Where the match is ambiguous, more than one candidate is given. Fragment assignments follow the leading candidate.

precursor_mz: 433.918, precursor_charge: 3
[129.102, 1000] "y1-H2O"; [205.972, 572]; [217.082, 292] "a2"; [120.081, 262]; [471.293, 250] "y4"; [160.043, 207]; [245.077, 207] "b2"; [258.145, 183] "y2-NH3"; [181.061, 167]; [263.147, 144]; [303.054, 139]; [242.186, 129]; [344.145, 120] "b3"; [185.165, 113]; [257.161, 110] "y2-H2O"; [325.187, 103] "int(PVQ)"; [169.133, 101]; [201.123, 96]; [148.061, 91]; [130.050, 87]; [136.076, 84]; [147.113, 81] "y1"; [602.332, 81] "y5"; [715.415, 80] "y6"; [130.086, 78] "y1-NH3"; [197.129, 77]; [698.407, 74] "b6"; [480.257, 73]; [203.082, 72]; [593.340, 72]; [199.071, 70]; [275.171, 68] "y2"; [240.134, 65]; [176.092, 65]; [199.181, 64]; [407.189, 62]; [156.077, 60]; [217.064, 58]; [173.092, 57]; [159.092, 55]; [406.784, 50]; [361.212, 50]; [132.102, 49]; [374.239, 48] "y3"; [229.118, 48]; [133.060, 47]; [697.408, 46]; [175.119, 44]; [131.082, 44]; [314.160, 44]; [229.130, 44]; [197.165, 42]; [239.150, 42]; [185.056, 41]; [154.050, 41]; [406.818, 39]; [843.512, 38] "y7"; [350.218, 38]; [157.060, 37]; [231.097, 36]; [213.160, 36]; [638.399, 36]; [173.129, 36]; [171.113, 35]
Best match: DEVLKIMPVQK, probability 99%
Molecular formula: C58H102N14O17S; Share of listed intensity explained: 41%; Backbone bonds with an ion: 9 of 10; Protein: Small ribosomal subunit protein uS5 (RPS2, P15880); Protein positions: 104-114; Observed mass: 1298.732 Da

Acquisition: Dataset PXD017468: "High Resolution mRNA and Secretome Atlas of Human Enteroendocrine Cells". In terms of species, the sample is from Homo sapiens. Sample details: material: organoid conditioned medium; treatment: forskolin; dose: 10 µM; time: 24 h secretion after 5 days differentiation; extract: 10 kDa filtrate, endogenous peptides. Cleaved with trypsin. Peptides were fragmented with HCD and the spectra were recorded on Q Exactive HF.